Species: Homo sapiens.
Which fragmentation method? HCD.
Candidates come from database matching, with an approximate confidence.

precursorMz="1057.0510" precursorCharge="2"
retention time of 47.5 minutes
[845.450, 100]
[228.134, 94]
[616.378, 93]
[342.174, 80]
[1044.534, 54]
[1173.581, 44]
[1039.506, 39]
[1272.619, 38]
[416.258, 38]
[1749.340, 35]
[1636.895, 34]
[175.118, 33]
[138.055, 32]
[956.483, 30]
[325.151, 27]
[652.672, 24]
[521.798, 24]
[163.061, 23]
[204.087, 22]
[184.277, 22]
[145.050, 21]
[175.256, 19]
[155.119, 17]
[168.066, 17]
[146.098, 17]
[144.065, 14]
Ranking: {"INNILDGTVEAQGGDSILQR": "90%"}
Modifications: none
Formula: C88H149N27O33
Monoisotopic mass: 2112.0811 Da
Bonds covered: 8 of 19
Species: Homo sapiens
Precursor neutral mass: 2112.087 Da
Order not shown by the fragments: I1-N2, I4-V9, A11-Q12, G13-D15, S16-I17, L18-Q19
Peaks accounted for:
* 175.118 = y1
* 228.134 = b2
* 325.151 = b3-NH3
* 342.174 = b3
* 416.258 = y3
* 616.378 = y5
* 845.450 = y8
* 956.483 = y9-NH3
* 1044.534 = y10
* 1173.581 = y11